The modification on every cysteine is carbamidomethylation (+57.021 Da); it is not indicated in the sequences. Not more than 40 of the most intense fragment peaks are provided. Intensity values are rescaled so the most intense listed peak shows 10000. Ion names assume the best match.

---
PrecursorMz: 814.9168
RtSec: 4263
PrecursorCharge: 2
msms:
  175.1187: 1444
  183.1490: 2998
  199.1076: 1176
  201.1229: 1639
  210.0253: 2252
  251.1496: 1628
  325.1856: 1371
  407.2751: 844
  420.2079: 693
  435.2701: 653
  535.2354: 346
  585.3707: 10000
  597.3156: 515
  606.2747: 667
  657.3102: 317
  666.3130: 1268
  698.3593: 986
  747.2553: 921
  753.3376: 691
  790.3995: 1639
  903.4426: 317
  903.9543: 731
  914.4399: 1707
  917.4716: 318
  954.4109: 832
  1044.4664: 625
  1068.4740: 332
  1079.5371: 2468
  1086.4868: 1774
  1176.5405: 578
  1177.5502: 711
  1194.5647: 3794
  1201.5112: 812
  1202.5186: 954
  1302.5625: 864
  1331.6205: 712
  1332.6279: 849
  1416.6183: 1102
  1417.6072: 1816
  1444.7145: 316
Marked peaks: 175.1187 y1, 201.1229 int. TV, 251.1496 int. LH, 407.2751 a4, 435.2701 b4, 585.3707 y5, 657.3102 y11-H2O²⁺, 666.3130 y11²⁺, 1044.4664 b9, 1079.5371 y9, 1176.5405 y10-H2O, 1177.5502 y10-H2O isotope, 1194.5647 y10, 1331.6205 y11, 1332.6279 y11 isotope, 1444.7145 y12
Putative peptide: AILHN(deam)YSEDPITVR (probable, 90%)
Modified residues: deamidation on N5 | Calculated mass: 1627.8206 Da | Mass error: -0.9 ppm | Share of listed intensity explained: 52%

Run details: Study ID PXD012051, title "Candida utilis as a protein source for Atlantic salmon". In terms of species, the sample is from Salmo salar. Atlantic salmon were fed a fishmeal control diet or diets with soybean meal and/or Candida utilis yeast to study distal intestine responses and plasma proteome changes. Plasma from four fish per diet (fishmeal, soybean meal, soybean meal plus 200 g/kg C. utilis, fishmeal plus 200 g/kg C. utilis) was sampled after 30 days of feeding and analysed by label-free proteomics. Sample details: material: blood plasma. The proteins had been digested by trypsin. The instrument in this experiment was Q Exactive.